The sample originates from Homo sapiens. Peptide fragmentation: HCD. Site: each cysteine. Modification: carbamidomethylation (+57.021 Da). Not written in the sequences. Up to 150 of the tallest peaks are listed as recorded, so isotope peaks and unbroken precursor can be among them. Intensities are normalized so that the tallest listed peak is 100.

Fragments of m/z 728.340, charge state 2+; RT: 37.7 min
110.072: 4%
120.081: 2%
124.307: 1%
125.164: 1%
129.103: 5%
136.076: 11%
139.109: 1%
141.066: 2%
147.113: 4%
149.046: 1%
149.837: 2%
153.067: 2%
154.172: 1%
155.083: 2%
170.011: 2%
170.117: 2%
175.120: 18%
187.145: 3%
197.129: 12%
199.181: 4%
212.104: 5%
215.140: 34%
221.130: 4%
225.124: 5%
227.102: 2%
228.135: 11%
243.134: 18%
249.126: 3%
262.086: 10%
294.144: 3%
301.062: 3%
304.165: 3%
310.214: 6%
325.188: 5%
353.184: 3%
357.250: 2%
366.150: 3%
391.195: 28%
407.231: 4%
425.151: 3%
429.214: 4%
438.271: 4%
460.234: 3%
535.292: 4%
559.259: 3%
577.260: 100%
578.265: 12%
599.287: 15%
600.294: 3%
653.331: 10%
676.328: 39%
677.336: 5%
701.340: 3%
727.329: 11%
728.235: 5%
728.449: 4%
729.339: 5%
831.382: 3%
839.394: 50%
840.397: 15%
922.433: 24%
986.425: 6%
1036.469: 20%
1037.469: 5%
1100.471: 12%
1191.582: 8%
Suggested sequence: ELLNM(+15.99)YVGESER
Confidence: probable
Modifications: oxidation on M5
Elemental formula: C61H98N16O23S
Calculated monoisotopic mass: 1454.6711 Da
Share of listed intensity explained: 73%
Cleavages seen: 9 of 11
Neutral mass: 1454.665 Da
Order not shown by the fragments: E1-L2, G8-E9
Marked peaks: y1 175.12; y2 304.17; y3 391.20; y5 577.26; y6 676.33; y7 839.39; y8 986.43; y9 1100.47; b2 243.13; y8-CH4SO 922.43; y9-CH4SO 1036.47; b2-H2O 225.12; b5-H2O 599.29; a2 215.14; LN internal 228.14; NM(+15.99) internal 262.09; NM(+15.99)Y internal 425.15; imm(Y) 136.08; y5 13C 578.27; b5-H2O 13C 600.29; y6 13C 677.34; y7 13C 840.40; y9-CH4SO 13C 1037.47